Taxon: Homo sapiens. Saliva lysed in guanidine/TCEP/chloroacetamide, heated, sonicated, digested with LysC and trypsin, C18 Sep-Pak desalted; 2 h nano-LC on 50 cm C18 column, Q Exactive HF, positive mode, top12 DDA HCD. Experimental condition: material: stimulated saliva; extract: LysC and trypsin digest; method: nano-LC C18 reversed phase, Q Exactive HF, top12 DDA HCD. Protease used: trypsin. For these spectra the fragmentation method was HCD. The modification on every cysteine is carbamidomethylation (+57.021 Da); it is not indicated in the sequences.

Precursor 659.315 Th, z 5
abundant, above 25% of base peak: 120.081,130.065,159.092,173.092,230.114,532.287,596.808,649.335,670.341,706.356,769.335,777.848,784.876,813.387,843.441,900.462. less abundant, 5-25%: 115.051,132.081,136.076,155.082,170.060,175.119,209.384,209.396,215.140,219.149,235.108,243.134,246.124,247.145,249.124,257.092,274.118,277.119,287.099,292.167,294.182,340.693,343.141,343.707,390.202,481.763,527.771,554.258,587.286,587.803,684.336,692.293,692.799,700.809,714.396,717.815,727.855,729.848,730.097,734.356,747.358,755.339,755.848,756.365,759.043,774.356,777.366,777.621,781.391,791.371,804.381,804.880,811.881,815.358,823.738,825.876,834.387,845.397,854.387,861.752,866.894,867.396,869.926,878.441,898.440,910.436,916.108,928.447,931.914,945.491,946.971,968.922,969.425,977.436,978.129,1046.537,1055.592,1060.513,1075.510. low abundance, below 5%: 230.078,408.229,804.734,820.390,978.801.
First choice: WSSWYNGHRPEPGLGGGDFETFENLRQR (prob. 99%)
Calculated mass: 3291.5235 Da
Protein match: Mucin-5B (MUC5B, Q9HC84)
Protein positions: 1340-1367
Organism: Homo sapiens
Neutral mass: 3291.539 Da
Order not shown by the fragments: W1-S2, R9-E11, N24-Q27
Explained peaks: {"y1": 175.119, "y5^2": 343.707, "y6^2": 408.229, "y7^2": 481.763, "y8^2": 532.287, "y9^2": 596.808, "y10^2": 670.341, "y11^2": 727.855, "y12^2": 756.365, "y13^2": 784.876, "y14^2": 813.387, "y15^2": 869.926, "y16^2": 898.440, "y17^2": 946.971, "y20^3": 759.043, "y21^3": 804.734, "y22^3": 823.738, "y23^3": 861.752, "y24^3": 916.108, "y25^3": 978.129, "y25^5": 587.286, "b2": 274.118, "b11^2": 700.809, "b13^2": 777.848, "b14^2": 834.387, "b18^2": 977.436, "y7-17": 945.491, "y8-17": 1046.537, "y9-18^2": 587.803, "y12-18^2": 747.358, "y14-18^2": 804.381, "y14-17^2": 804.880, "b3-18": 343.141, "b13-17^2": 769.335, "b14-17^2": 825.876, "b15-17^2": 854.387, "b18-17^2": 968.922, "a2": 246.124, "int GG": 115.051, "int PG": 155.082, "int GGD": 230.078, "int TF": 249.124, "int FE": 277.119, "int GGGD": 287.099, "immonium F": 120.081, "immonium Y": 136.076, "immonium W": 159.092, "b18-17^2+i": 969.425}